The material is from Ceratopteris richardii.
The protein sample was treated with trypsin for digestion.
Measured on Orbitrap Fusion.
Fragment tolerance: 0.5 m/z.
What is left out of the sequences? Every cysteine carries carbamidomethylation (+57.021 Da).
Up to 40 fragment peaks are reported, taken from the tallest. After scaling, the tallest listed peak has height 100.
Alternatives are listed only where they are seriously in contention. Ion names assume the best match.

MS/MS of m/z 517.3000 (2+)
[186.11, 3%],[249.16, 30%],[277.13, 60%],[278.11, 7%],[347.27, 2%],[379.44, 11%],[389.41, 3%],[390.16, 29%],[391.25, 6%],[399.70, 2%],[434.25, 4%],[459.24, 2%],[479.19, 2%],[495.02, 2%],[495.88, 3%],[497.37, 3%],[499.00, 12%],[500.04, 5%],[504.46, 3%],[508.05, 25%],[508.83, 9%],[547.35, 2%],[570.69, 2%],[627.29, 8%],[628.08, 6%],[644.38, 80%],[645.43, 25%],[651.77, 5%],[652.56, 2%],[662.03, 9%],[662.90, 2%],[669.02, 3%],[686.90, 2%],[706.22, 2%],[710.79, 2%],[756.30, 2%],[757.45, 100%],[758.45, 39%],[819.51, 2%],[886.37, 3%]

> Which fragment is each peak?
249.16  a2+
277.13  b2+
347.27  y3+
379.44  y7++
390.16  b3+
391.25  b3+ 13C
434.25  y4+
459.24  a4+
508.05  precursor-H2O++
547.35  y5+
627.29  y6-NH3+
644.38  y6+
645.43  y6+ 13C
756.30  b7-H2O+
757.45  y7+
758.45  y7+ 13C
886.37  y8+

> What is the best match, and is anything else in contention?
FELPISSIK - 99%

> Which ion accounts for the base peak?
That peak, m/z 757.45, is y7+: the last 7 residues (LPISSIK), charge 1+.

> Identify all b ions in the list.
b2 and b3.